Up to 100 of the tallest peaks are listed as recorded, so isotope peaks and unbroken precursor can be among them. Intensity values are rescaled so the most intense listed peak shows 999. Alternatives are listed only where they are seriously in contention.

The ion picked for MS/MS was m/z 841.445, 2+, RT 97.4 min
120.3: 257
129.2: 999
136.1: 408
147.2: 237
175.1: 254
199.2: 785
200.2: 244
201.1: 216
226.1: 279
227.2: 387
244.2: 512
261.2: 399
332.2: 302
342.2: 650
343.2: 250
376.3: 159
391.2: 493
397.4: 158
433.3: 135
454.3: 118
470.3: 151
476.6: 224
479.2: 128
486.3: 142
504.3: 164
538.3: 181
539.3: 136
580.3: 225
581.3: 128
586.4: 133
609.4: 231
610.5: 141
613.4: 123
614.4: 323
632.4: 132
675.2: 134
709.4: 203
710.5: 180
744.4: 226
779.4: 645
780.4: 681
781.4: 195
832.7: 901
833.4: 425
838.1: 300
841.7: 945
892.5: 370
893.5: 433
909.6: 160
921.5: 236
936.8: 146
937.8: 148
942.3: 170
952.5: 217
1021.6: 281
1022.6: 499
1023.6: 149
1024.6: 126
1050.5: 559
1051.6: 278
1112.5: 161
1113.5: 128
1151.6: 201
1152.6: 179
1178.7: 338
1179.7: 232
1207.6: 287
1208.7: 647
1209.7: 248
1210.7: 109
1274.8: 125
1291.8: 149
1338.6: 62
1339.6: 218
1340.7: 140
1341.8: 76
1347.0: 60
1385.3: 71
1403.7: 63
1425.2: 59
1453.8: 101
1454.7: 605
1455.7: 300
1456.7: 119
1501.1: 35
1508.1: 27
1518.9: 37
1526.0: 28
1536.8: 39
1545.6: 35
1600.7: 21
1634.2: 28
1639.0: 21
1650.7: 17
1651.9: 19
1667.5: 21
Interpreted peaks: 147.2 -> y1, 261.2 -> y2, 332.2 -> y3, 479.2 -> y4, 580.3 -> y5, 709.4 -> y6, 921.5 -> y8, 1050.5 -> y9, 1178.7 -> y10, 1291.8 -> y11, 244.2 -> b2, 391.2 -> b3, 504.3 -> b4, 632.4 -> b5, 129.2 -> y1-H2O, 1536.8 -> y13-NH3, 226.1 -> b2-H2O, 227.2 -> b2-NH3, 486.3 -> b4-H2O, 614.4 -> b5-H2O, 744.4 -> b6-NH3, 1403.7 -> b12-H2O, 1518.9 -> b13-NH3, 832.7 -> p-H2O(2+), 1051.6 -> y9+i, 1179.7 -> y10+i
Candidate sequences:
1. QDFLKEIVETFANK (confidence 99%)
Modifications: none
Formula: C77H120N18O24
Cleavages seen: 11 of 13
Observed mass: 1680.875 Da
Residues whose order the peaks leave open: Q1-D2, I7-V8

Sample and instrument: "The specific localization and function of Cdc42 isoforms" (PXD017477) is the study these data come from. Sample source (organism): Homo sapiens. Sample details: strain: HEK; material: cell lysate; extract: GFP-Trap immunoprecipitation, on-bead trypsin/LysC digest; time: 2 days after transfection. Digestion of the proteins employed trypsin. The peptide ions were fragmented by HCD; the mass spectrometer was Orbitrap Fusion. Fragment tolerance: 0.5 m/z.